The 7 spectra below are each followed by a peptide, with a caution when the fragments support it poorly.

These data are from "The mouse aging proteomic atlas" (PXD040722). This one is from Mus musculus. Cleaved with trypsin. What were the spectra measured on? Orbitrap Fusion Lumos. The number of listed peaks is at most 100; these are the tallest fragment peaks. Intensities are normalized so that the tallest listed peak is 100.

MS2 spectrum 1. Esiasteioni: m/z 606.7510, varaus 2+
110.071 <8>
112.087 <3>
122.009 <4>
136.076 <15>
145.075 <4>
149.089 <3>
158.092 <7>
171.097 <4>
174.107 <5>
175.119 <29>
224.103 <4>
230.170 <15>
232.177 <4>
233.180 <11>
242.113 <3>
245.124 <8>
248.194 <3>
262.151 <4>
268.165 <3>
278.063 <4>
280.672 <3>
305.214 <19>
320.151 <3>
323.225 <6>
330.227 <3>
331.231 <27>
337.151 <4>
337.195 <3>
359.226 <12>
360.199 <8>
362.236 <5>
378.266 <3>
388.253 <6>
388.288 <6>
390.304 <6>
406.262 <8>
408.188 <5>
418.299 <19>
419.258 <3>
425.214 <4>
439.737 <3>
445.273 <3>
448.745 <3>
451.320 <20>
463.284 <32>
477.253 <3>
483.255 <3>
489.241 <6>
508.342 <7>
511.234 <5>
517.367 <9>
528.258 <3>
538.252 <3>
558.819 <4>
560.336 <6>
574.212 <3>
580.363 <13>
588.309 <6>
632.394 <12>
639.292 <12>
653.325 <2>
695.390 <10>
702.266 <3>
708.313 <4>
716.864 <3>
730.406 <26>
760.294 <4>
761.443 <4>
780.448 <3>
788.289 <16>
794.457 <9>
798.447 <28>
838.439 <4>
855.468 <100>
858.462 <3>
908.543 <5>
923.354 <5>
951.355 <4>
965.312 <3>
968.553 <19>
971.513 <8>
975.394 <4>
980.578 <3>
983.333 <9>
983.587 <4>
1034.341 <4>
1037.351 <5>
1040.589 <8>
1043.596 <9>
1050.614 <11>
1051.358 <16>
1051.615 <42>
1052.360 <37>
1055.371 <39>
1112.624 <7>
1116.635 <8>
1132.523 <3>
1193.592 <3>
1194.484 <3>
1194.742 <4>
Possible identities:
  [+304.2071]-GC[+45.9877]QC[+45.9877]YSR [probable]
Species: Mus musculus
Precursor neutral mass: 1211.487 Da
Ion assignments:
* 175.119 = y_1
* 305.214 = intact tag
* 788.289 = b_4
* 136.076 = Y immonium
* 639.292 = b_3
* 245.124 = y_2-NH3
* 158.092 = y_1-NH3
* 511.234 = b_2
* 362.236 = b_1
* 408.188 = y_3-NH3
* 923.354 = a_5
* 760.294 = a_4
* 425.214 = y_3
* 951.355 = b_5
* 262.151 = y_2
* 702.266 = y_5
* 112.087 = R-NH3 immonium
* 574.212 = y_4

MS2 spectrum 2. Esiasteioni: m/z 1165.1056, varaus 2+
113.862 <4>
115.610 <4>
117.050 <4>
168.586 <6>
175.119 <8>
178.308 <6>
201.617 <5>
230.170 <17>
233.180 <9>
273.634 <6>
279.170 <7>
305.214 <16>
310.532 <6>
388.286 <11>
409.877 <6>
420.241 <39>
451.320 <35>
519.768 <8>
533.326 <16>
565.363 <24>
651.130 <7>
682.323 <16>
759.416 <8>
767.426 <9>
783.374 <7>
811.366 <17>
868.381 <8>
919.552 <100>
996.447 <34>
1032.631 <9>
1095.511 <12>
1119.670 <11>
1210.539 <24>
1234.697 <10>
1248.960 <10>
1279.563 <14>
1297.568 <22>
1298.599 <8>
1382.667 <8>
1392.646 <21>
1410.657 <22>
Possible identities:
  [+304.2071]-DIC[+45.9877]EGQVN[+0.9840]SLPGSINK[+304.2071] [probable]
Species: Mus musculus
Precursor neutral mass: 2328.197 Da
Ion assignments:
* 919.552 = y_6
* 420.241 = b_1
* 451.320 = y_1
* 996.447 = b_6
* 565.363 = y_2
* 1210.539 = b_8
* 1410.657 = b_10
* 1297.568 = b_9
* 1392.646 = b_10-H2O
* 811.366 = b_4
* 533.326 = b_2
* 682.323 = b_3
* 305.214 = intact tag
* 1279.563 = b_9-H2O
* 1095.511 = b_7
* 1119.670 = y_8
* 1234.697 = y_9
* 1032.631 = y_7
* 1382.667 = a_10
* 868.381 = b_5
* 783.374 = a_4

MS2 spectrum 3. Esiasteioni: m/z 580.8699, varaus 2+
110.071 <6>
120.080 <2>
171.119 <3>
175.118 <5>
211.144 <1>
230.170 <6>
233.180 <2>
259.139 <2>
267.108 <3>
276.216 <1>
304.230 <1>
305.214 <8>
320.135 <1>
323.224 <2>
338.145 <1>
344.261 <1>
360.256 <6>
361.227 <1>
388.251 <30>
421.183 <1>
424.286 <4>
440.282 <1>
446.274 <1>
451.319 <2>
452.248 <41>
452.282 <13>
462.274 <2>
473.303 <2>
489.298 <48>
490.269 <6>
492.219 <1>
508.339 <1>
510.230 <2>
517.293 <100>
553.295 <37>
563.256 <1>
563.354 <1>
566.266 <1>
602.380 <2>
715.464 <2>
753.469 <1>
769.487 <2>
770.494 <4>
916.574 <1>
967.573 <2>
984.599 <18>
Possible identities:
  (tmtpro)-AP(ox)IIAVTR [outside chance]
Precursor neutral mass: 1159.725 Da
Ion assignments:
* 489.298 = b_2
* 305.214 = intact tag
* 175.118 = y_1
* 715.464 = b_4
* 602.380 = b_3
* 259.139 = y_2-NH3
* 446.274 = y_4

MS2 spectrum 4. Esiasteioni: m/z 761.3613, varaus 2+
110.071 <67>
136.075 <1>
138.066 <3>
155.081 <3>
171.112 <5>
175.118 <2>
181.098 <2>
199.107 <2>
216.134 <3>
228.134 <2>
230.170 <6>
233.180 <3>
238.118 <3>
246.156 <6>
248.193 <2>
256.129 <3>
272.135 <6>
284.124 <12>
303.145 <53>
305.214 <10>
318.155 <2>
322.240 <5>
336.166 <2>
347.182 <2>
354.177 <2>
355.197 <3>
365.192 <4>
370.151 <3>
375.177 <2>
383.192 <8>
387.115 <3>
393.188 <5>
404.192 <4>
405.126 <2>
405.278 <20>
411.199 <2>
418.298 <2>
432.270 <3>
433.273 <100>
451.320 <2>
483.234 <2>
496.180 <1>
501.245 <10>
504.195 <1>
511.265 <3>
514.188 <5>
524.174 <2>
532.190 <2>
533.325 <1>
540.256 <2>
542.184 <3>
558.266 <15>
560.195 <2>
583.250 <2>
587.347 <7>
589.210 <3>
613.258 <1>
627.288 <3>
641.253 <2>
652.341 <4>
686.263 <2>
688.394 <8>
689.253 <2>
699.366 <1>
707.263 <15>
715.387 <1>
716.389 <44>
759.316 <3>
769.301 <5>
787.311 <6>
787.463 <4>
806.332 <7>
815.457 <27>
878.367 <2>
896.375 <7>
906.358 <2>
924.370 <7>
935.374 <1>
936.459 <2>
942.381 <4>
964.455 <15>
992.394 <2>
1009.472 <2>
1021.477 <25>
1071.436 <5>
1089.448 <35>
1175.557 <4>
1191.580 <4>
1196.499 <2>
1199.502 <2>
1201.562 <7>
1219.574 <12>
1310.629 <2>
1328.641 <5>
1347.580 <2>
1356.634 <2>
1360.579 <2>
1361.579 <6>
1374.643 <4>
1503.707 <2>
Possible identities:
  [+304.2071]-QPGEVC[+45.9877]GPTHF [probable]
Species: Mus musculus
Precursor neutral mass: 1520.708 Da
Ion assignments:
* 433.273 = b_1
* 110.071 = H immonium
* 303.145 = y_2
* 716.389 = b_4
* 1089.448 = y_10
* 815.457 = b_5
* 1021.477 = b_7
* 405.278 = a_1
* 558.266 = y_5
* 964.455 = b_6
* 707.263 = y_6
* 284.124 = internal PGE
* 1219.574 = b_9
* 305.214 = intact tag
* 501.245 = y_4
* 688.394 = a_4
* 383.192 = internal PGEV
* 1201.562 = b_9-H2O
* 806.332 = y_7
* 587.347 = b_3
* 1328.641 = a_10
* 1071.436 = y_10-H2O
* 171.112 = internal PT-CO
* 393.188 = internal GPTH
* 1191.580 = a_9
* 787.463 = a_5
* 404.192 = y_3
* 256.129 = internal GPT
* 589.210 = internal PGEVC[+45.9877]G
* 238.118 = internal GPT-H2O
* 155.081 = internal PG
* 336.166 = internal PTH
* 483.234 = y_4-H2O
* 181.098 = internal PT-H2O
* 540.256 = y_5-H2O
* 532.190 = internal PGEVC[+45.9877]
* 1356.634 = b_10
* 992.394 = y_9
* 199.107 = internal PT
* 689.253 = y_6-H2O
* 318.155 = internal PTH-H2O
* 936.459 = a_6
* 405.126 = internal C[+45.9877]GPT
* 935.374 = y_8
* 699.366 = b_4-NH3

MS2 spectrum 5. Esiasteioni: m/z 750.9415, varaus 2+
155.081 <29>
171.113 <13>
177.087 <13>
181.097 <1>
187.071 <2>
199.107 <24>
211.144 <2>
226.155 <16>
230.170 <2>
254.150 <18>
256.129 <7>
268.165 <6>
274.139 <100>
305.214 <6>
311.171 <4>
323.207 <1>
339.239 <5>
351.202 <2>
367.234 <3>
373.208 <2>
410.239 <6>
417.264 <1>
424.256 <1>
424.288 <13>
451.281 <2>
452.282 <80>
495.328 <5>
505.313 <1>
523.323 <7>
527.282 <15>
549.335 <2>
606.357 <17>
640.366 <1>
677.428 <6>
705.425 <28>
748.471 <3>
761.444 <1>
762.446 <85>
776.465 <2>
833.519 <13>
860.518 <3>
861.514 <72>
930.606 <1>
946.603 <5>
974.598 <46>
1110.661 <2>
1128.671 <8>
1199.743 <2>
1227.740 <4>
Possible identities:
  (tmtpro)-FPGVGVLPGVPTG [secure]
Theoretical neutral mass: 1499.8673 Da
Matched intensity: 93%
Precursor neutral mass: 1499.868 Da
Specificity: one end was not made by the enzyme
Ion assignments:
* 274.139 = y_3
* 762.446 = b_5
* 452.282 = b_1
* 861.514 = b_6
* 974.598 = b_7
* 155.081 = internal PG
* 705.425 = b_4
* 199.107 = internal PT
* 254.150 = internal PGV
* 606.357 = b_3
* 527.282 = y_6
* 424.288 = a_1
* 833.519 = a_6
* 171.113 = internal PT-CO
* 177.087 = y_2
* 1128.671 = b_9
* 523.323 = internal PGVGVL
* 256.129 = y_3-H2O
* 677.428 = a_4
* 268.165 = internal LPG
* 305.214 = intact tag
* 410.239 = internal PGVGV
* 946.603 = a_7
* 311.171 = internal PGVG
* 1227.740 = b_10
* 367.234 = internal GVLP
* 1199.743 = a_10
* 351.202 = internal PGVP
* 373.208 = y_4
* 211.144 = internal LP
* 1110.661 = b_9-H2O
* 549.335 = b_2
* 181.097 = internal PT-H2O
* 640.366 = y_7

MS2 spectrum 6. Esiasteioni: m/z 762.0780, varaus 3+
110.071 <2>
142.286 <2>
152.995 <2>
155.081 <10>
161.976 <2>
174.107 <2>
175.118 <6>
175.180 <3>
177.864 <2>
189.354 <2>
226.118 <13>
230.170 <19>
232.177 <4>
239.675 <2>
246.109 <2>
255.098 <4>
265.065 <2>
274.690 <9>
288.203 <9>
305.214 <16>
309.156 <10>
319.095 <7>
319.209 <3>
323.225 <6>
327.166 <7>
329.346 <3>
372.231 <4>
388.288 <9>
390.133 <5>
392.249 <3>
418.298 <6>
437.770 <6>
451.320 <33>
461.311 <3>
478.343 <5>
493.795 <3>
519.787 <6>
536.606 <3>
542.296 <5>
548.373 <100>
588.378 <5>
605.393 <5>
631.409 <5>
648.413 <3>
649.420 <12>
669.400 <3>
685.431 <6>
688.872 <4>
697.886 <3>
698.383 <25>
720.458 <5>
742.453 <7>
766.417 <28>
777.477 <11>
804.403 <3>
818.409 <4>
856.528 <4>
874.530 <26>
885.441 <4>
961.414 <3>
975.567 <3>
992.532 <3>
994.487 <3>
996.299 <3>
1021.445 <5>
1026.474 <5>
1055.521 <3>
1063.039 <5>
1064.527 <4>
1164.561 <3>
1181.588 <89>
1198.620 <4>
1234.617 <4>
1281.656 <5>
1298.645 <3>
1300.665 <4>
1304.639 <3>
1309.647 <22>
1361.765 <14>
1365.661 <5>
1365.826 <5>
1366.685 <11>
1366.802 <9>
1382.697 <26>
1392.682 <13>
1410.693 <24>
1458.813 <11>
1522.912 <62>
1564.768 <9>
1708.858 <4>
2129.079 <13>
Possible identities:
  (tmtpro)-RW(kyn)DQTADQTPGATPK(tmtpro) [probable]
Theoretical neutral mass: 2283.2105 Da
Matched intensity: 56%
Species: Mus musculus
Precursor neutral mass: 2283.212 Da
Ion assignments:
* 548.373 = y_2
* 1181.588 = b_7
* 451.320 = y_1
* 766.417 = b_3
* 1382.697 = a_9
* 874.530 = y_6
* 1410.693 = b_9
* 1309.647 = b_8
* 305.214 = intact tag
* 226.118 = internal PGA
* 1392.682 = b_9-H2O
* 649.420 = y_3
* 777.477 = y_5
* 309.156 = internal QTP-H2O
* 155.081 = internal PG
* 1564.768 = b_11
* 274.690 = y_2++
* 327.166 = internal QTP
* 437.770 = y_6++
* 720.458 = y_4
* 631.409 = y_3-H2O
* 1281.656 = a_8
* 818.409 = b_12++
* 856.528 = y_6-H2O
* 461.311 = b_1
* 1164.561 = b_7-NH3

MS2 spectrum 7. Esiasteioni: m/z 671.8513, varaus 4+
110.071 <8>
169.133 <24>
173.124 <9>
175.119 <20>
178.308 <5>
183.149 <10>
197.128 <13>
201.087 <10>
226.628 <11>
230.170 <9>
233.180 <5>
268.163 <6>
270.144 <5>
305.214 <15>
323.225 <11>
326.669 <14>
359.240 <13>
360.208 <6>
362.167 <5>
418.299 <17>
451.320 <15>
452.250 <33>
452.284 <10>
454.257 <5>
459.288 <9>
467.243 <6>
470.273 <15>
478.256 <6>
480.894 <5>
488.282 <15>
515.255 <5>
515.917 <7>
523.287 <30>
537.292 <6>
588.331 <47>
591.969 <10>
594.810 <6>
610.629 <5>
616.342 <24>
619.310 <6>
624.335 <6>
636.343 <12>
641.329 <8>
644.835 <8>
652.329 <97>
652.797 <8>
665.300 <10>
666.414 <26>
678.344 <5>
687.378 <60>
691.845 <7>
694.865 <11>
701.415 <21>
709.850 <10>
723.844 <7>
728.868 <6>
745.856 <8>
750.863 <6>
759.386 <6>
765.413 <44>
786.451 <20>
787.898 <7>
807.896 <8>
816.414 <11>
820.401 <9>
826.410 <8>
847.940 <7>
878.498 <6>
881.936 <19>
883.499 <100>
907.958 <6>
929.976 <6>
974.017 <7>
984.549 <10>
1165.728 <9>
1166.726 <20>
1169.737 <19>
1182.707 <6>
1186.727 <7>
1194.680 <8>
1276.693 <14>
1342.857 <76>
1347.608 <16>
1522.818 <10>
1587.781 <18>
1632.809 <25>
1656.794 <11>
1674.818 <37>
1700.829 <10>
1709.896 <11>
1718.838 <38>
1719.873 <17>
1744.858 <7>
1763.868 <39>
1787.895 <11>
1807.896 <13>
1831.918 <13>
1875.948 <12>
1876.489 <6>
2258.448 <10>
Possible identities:
  (tmtpro)-M(ox)AEILSGTETVPLTPVAQEALR, carrying a calcium ion in place of two protons (+37.947 Da) at an undetermined site [probable]
Species: Mus musculus
Precursor neutral mass: 2683.376 Da
Ion assignments:
* 883.499 = y_8
* 652.329 = b_3
* 687.378 = y_6
* 588.331 = b_3-CH4SO
* 765.413 = b_4
* 452.250 = b_1
* 523.287 = b_2
* 616.342 = y_5
* 701.415 = b_4-CH4SO
* 175.119 = y_1
* 786.451 = y_7
* 1719.873 = y_16
* 488.282 = y_4
* 305.214 = intact tag
* 470.273 = y_4-H2O
* 359.240 = y_3
* 1700.829 = b_13
* 984.549 = y_9
* 459.288 = b_2-CH4SO
* 1194.680 = y_11
* 624.335 = a_3
* 268.163 = internal PVA
* 878.498 = b_5